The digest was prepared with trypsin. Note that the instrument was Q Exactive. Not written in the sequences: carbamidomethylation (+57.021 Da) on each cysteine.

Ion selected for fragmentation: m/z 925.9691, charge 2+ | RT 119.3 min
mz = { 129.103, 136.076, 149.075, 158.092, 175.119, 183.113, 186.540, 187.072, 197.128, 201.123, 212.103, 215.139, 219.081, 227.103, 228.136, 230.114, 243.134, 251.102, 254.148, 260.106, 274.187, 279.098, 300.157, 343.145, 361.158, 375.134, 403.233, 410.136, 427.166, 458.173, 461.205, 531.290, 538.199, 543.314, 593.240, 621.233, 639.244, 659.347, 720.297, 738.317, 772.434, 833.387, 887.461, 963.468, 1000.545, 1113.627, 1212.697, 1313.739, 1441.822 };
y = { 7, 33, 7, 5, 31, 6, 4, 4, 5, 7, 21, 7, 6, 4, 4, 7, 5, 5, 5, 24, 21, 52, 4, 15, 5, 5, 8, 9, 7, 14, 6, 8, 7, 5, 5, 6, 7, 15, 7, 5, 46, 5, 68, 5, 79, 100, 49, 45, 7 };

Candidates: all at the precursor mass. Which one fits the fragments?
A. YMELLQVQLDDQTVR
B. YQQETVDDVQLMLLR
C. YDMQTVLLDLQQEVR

YDMQTVLLDLQQEVR, option C. Matching b and y ions: 2 for A, 1 for B and 17 for C.

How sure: confident
Fragment assignments: 175.119 is y1; 274.187 is y2; 403.233 is y3; 531.290 is y4; 659.347 is y5; 772.434 is y6; 887.461 is y7; 1000.545 is y8; 1113.627 is y9; 1212.697 is y10; 1313.739 is y11; 1441.822 is y12; 279.098 is b2; 410.136 is b3; 538.199 is b4; 639.244 is b5; 738.317 is b6; 158.092 is y1-NH3; 621.233 is b5-H2O; 720.297 is b6-H2O; 833.387 is b7-H2O; 251.102 is a2; 183.113 is internal TV-H2O; 201.123 is internal TV; 212.103 is internal QT-H2O; 230.114 is internal QT; 260.106 is internal MQ; 375.134 is internal DMQ; 136.076 is immonium Y